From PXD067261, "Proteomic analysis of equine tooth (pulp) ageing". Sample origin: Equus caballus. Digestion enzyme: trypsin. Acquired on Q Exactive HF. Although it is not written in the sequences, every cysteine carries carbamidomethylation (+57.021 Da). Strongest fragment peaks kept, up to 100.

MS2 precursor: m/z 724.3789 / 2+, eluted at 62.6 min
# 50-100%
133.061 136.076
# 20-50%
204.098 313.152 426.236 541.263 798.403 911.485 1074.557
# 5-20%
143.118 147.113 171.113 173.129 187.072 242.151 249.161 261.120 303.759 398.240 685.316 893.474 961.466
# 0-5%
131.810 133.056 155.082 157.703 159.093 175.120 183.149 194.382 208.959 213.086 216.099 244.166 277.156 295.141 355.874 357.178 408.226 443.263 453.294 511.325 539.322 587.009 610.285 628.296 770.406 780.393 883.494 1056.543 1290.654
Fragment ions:
133.06 y1 +N
204.10 y2 +A
261.12 y3 +G
426.24 b4
539.32 b5 +I
798.40 b8 +DSG
911.49 b9 +L
1074.56 b10 +Y
187.07 y2-NH3
357.18 y4-NH3
408.23 b4-H2O
780.39 b8-H2O
893.47 b9-H2O
1056.54 b10-H2O
183.15 a2
398.24 a4
511.33 a5
770.41 a8
883.49 a9
143.12 internal GL-CO
171.11 internal GL
216.10 internal SQ
242.15 internal QI
249.16 internal LY-CO
277.16 internal LY
295.14 internal PSQ-H2O
313.15 internal PSQ
541.26 internal PSQID
628.30 internal PSQIDS
136.08 imm(Y)
Top hit: IPSQIDSGLYLGAN [99%]
PTMs: none; Formula: C64H102N16O22; Theoretical neutral mass: 1446.7355 Da; Precursor error: +5.4 ppm; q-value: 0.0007; Protein's organism: Equus caballus; Precursor neutral mass: 1446.743 Da; Termini: one end was not made by the enzyme